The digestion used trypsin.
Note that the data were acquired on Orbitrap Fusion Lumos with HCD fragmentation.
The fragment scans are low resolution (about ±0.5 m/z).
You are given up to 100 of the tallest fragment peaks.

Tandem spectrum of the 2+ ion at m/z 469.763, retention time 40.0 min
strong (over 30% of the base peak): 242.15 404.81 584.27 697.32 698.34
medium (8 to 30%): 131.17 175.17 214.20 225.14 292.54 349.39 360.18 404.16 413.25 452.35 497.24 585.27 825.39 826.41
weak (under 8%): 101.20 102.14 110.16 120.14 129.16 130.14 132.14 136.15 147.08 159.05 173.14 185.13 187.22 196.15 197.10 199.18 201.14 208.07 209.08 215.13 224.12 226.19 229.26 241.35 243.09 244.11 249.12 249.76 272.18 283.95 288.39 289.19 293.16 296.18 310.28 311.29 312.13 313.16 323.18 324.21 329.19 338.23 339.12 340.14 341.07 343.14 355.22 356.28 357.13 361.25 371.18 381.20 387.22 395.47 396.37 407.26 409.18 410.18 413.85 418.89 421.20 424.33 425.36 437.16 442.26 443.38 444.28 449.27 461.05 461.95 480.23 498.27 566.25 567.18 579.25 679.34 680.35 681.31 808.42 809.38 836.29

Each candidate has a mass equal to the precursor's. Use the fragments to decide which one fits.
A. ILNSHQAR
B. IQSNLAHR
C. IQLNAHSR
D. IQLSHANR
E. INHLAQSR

Best fit: D
Matches among the b and y ions: 5 for A, 10 for B, 10 for C, 15 for D and 6 for E.

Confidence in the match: 99%
Peaks accounted for: 697.32 -> y6, 584.27 -> y5, 242.15 -> b2, 698.34 -> y6+i, 497.24 -> y4, 225.14 -> b2-17, 404.16 -> y7-18^2, 825.39 -> y7, 585.27 -> y5+i, 360.18 -> y3, 413.25 -> y7^2, 349.39 -> y6^2, 292.54 -> y5^2, 175.17 -> y1, 214.20 -> a2, 826.41 -> y7+i, 680.35 -> y6-17, 808.42 -> y7-17, 355.22 -> b3, 289.19 -> y2, 498.27 -> y4+i, 679.34 -> y6-18, 809.38 -> y7-17+i, 338.23 -> b3-17, 681.31 -> y6-17+i, 566.25 -> y5-18, 480.23 -> y4-17, 442.26 -> b4, 224.12 -> b2-18, 424.33 -> b4-18, 356.28 -> b3+i, 361.25 -> y3+i